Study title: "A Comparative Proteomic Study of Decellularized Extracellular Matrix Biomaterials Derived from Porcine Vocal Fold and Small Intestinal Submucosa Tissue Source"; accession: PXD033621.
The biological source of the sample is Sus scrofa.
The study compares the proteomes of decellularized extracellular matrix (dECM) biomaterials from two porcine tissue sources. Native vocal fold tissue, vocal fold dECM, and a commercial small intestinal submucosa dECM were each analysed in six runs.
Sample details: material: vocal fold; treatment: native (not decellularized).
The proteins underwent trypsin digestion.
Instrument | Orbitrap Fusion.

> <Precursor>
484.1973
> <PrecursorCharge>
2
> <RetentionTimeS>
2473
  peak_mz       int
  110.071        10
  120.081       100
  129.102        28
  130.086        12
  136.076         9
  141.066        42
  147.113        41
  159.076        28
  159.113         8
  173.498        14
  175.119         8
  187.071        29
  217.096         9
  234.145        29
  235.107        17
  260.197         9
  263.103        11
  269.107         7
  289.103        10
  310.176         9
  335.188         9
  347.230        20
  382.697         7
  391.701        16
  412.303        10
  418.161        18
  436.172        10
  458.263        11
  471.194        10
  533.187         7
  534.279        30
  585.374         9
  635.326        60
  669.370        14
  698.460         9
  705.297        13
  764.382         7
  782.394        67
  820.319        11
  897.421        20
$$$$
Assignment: FDAYC[+58.0055]YK
Conf.: 99%
Other candidates: none
Mods: carboxymethylation on C5
Bonds covered: 5 of 6
Neutral mass: 966.380 Da
Order not fixed by the main ion series: A3-Y4
Assignments: 120.081 is imm(F), 147.113 is y1+, 129.102 is y1-H2O+, 235.107 is a2+, 705.297 is y5+, 130.086 is y1-NH3+, 263.103 is b2+, 820.319 is y6+, 471.194 is y3+, 310.176 is y2+, 136.076 is imm(Y)